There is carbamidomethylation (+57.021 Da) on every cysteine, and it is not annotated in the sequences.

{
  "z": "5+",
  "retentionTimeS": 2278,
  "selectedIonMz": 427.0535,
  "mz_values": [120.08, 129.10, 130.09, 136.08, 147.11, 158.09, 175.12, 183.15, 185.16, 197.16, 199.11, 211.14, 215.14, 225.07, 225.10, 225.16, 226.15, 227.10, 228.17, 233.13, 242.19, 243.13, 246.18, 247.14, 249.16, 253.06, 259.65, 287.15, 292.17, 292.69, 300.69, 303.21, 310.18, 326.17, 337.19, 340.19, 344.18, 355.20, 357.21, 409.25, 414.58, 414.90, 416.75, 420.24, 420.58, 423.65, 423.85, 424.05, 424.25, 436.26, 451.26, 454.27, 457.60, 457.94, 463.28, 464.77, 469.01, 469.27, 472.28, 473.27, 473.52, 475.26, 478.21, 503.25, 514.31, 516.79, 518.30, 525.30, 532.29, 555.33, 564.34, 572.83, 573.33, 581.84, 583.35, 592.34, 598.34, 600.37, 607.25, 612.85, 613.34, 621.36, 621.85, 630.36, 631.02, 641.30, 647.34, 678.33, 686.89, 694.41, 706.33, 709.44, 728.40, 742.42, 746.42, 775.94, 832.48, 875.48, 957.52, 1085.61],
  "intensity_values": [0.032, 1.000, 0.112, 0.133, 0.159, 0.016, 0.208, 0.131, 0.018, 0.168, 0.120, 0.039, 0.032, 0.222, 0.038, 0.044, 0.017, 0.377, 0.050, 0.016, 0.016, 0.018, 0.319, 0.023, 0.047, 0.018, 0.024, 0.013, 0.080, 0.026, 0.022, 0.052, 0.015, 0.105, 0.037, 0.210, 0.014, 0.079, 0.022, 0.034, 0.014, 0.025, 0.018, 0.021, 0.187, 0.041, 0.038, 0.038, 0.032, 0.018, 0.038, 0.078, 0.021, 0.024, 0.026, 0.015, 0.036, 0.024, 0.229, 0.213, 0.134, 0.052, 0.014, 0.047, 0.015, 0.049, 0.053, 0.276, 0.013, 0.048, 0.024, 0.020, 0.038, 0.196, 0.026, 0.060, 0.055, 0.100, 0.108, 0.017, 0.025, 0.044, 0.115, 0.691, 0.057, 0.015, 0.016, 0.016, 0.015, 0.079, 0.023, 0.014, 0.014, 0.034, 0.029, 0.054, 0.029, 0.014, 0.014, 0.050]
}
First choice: KIPELYKPIFRVESQKR, firm, 99%
Calculated mass: 2130.2313 Da
Precursor error: -0.1 ppm
Explained intensity: 39%
Backbone bonds with an ion: 13 of 16
Organism: Homo sapiens
Neutral mass: 2130.231 Da
Order taken from the database: K1-I2, F10-R11, S14-Q15
Assignments: {"y1": 175.12, "y2": 303.21, "y4": 518.30, "y4(2+)": 259.65, "y5": 647.34, "y6": 746.42, "y8(2+)": 525.30, "y9(2+)": 581.84, "y10(2+)": 630.36, "y10(3+)": 420.58, "y11(2+)": 694.41, "y11(3+)": 463.28, "y12(2+)": 775.94, "y13(2+)": 832.48, "y13(3+)": 555.33, "y14(3+)": 598.34, "b2": 242.19, "y1-17": 158.09, "y6-18": 728.40, "y8-17(2+)": 516.79, "y9-18(2+)": 572.83, "y9-17(2+)": 573.33, "y10-18(2+)": 621.36, "y10-17(2+)": 621.85, "b2-17": 225.16, "b4-17": 451.26, "b5-17": 564.34, "p-17(5+)": 423.65, "int(IPE)": 340.19, "int(PELY)": 503.25, "int(PIFR)": 514.31, "int(FRVE)": 532.29, "int(PIFRVE)": 742.42, "Imm-F": 120.08, "Imm-Y": 136.08, "p-17(5+) iso1": 423.85, "p-17(5+) iso2": 424.05, "p-17(5+) iso3": 424.25}

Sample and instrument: In terms of species, the sample is from Homo sapiens. Enzyme used for proteolysis: trypsin. Fragmentation was carried out by HCD.